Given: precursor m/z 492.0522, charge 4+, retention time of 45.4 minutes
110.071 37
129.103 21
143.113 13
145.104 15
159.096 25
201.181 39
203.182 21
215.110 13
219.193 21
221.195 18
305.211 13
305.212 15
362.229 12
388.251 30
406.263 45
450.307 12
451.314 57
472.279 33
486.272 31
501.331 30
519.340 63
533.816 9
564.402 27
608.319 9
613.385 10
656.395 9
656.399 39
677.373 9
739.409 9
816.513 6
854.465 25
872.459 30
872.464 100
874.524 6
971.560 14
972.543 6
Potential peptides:
#1 (+304.21)-TIHTDVLFGLLK(+304.21) - firm, 99%
Molecular formula: C78[13C]14H153N21[15N]2O23 | Calculated monoisotopic mass: 1964.1920 Da | Share of listed intensity explained: 56% | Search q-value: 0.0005 | From protein: RNA helicase (DHX8, A0ABI7Y9P8) | Position in protein: 692-703 | Neutral mass: 1964.180 Da | Residues the ladder does not order: T4-D5, L7-L10
What each peak is:
110.071	imm(H)
305.211	whole tag
406.263	b1
451.314	y1
486.272	b6 2+
501.331	b2-H2O
519.340	b2
533.816	b7-H2O 2+
564.402	y2
656.399	b3
854.465	b5-H2O
872.464	b5
971.560	b6

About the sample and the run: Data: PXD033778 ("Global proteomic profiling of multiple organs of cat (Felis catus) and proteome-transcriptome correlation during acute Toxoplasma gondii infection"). The sample was taken from Felis catus. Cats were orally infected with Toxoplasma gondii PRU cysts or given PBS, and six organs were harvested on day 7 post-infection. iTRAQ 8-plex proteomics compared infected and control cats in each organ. Conditions of this sample: time: 7 days post-infection. The digesting enzyme was trypsin. Mass spectrometer: TripleTOF 5600.